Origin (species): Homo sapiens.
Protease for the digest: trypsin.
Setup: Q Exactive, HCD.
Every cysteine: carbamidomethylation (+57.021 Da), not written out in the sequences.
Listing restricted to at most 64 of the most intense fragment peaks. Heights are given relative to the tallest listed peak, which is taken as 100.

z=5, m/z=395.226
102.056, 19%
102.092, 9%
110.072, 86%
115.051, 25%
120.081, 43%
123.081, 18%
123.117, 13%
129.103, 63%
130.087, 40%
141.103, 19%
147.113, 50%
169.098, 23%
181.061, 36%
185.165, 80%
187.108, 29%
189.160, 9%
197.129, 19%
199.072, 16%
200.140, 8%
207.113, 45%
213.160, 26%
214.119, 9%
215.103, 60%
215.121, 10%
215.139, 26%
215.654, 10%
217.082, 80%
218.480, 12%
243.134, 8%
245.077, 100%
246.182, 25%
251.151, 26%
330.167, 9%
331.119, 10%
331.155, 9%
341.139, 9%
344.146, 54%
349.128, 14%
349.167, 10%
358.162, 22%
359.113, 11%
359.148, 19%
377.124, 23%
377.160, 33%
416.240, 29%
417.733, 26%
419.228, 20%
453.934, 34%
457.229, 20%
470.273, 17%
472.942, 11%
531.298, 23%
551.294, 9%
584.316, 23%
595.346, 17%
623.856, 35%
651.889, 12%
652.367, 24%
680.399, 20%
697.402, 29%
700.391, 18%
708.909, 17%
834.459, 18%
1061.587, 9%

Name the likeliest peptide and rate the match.
VDEIVLK(+114.04)NLHLNSHVK
Assignment confidence: firm, 99%
Alternatives: -

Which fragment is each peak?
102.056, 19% [imm E]
102.092, 9% [?]
110.072, 86% [imm H]
115.051, 25% [?]
120.081, 43% [?]
123.081, 18% [?]
123.117, 13% [?]
129.103, 63% [y1-H2O]
130.087, 40% [y1-NH3]
141.103, 19% [?]
147.113, 50% [y1]
169.098, 23% [?]
181.061, 36% [?]
185.165, 80% [?]
187.108, 29% [a2]
189.160, 9% [?]
197.129, 19% [?]
199.072, 16% [?]
200.140, 8% [?]
207.113, 45% [?]
213.160, 26% [?]
214.119, 9% [?]
215.103, 60% [b2]
215.121, 10% [?]
215.139, 26% [?]
215.654, 10% [?]
217.082, 80% [?]
218.480, 12% [?]
243.134, 8% [?]
245.077, 100% [?]
246.182, 25% [y2]
251.151, 26% [?]
330.167, 9% [?]
331.119, 10% [?]
331.155, 9% [?]
341.139, 9% [?]
344.146, 54% [b3]
349.128, 14% [?]
349.167, 10% [?]
358.162, 22% [DEI internal]
359.113, 11% [?]
359.148, 19% [?]
377.124, 23% [?]
377.160, 33% [?]
416.240, 29% [?]
417.733, 26% [y7++]
419.228, 20% [?]
453.934, 34% [?]
457.229, 20% [b4]
470.273, 17% [y4]
472.942, 11% [y11+++]
531.298, 23% [y9++]
551.294, 9% [?]
584.316, 23% [y5]
595.346, 17% [?]
623.856, 35% [?]
651.889, 12% [?]
652.367, 24% [y10++]
680.399, 20% [?]
697.402, 29% [y6]
700.391, 18% [y11-NH3++]
708.909, 17% [y11++]
834.459, 18% [y7]
1061.587, 9% [y9]

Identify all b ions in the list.
b2, b3 and b4.

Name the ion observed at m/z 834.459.
Ion y7 is the peak at m/z 834.459: the last 7 residues (HLNSHVK), charge 1+.

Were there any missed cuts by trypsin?
It has none.

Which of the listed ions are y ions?
y1, y2, y4, y5, y6, y7, y9, y10 and y11.